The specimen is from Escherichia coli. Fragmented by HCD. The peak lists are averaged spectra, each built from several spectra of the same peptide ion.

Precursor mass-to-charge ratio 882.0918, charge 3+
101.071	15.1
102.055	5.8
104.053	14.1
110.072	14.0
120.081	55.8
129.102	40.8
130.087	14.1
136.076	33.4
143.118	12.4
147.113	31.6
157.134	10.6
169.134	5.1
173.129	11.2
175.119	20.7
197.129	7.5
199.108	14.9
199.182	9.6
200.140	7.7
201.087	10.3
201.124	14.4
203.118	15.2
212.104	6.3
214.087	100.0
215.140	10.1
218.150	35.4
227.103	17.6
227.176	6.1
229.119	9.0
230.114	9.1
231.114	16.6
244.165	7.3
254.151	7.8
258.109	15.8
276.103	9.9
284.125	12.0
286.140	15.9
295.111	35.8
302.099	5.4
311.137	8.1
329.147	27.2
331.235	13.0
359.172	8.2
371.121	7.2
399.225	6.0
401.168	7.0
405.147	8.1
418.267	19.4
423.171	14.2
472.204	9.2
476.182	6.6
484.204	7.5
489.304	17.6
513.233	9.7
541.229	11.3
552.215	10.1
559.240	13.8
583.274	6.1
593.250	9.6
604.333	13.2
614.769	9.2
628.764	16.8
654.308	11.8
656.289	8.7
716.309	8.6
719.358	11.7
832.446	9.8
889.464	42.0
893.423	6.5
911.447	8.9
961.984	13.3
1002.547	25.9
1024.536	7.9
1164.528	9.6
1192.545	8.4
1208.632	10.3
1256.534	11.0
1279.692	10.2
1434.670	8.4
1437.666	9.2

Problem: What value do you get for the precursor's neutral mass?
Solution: The value is 2643.254 Da, the product of (m/z − 1.00728) and 3.

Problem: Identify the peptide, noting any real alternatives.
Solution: FM[Oxidation]QEAVPEGTGAMAAIIGLDDASIAK with a sodium ion in place of a proton (+21.982 Da) (unlocalised)
Confidence: confident, 99%
Alternative assignments: none

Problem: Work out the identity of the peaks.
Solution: 147.113 = y1, 218.150 = y2, 331.235 = y3, 418.267 = y4, 489.304 = y5, 604.333 = y6, 719.358 = y7, 832.446 = y8, 889.464 = y9, 1002.547 = y10, 961.984 = y20 2+, 295.111 = b2, 423.171 = b3, 552.215 = b4, 1256.534 = b12, 129.102 = y1-H2O, 130.087 = y1-NH3, 200.140 = y2-H2O, 201.124 = y2-NH3, 231.114 = b2-CH4SO, 359.172 = b3-CH4SO, 212.104 = internal TGA-H2O, 230.114 = internal TGA, 286.140 = internal GLD, 302.099 = internal DDA, 311.137 = internal QEA-H2O, 329.147 = internal QEA, 399.225 = internal IGLD, 401.168 = internal GLDD, 405.147 = internal M[Oxidation]QE, 476.182 = internal M[Oxidation]QEA, 101.071 = imm Q, 102.055 = imm E, 104.053 = imm M, 120.081 = imm F

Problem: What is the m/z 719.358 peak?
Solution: The identity of the m/z 719.358 peak is y7: the last 7 residues (DDASIAK), charge 1+.